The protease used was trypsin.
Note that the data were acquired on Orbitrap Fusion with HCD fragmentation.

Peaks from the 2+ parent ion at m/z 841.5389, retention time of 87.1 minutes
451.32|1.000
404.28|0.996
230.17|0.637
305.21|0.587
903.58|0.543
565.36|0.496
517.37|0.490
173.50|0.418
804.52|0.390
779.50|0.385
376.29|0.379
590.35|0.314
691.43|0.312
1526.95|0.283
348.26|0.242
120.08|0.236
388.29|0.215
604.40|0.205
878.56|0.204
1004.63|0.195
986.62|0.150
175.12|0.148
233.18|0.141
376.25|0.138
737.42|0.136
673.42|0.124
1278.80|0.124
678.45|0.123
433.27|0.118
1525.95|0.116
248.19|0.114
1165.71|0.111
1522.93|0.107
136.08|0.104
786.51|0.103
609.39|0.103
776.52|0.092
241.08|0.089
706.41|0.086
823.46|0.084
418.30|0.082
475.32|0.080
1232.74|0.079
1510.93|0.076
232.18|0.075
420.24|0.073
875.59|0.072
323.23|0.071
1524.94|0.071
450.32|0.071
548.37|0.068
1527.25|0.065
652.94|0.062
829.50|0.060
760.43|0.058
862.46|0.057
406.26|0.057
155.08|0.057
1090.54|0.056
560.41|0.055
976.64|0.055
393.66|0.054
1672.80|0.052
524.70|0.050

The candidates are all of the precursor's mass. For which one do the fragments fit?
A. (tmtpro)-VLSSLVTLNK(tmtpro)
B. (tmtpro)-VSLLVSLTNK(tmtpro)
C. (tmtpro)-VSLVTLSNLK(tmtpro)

A = (tmtpro)-VLSSLVTLNK(tmtpro). Matches among the b and y ions: 14 for A, 7 for B and 8 for C.

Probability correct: 99%
Fragment matches: 305.21 = whole tag | 376.29 = a1 | 404.28 = b1 | 451.32 = y1 | 517.37 = b2 | 565.36 = y2 | 604.40 = b3 | 673.42 = b4-H2O | 678.45 = y3 | 691.43 = b4 | 776.52 = a5 | 779.50 = y4 | 786.51 = b5-H2O | 804.52 = b5 | 875.59 = a6 | 878.56 = y5 | 903.58 = b6 | 976.64 = a7 | 986.62 = b7-H2O | 1004.63 = b7 | 1165.71 = y8 | 1278.80 = y9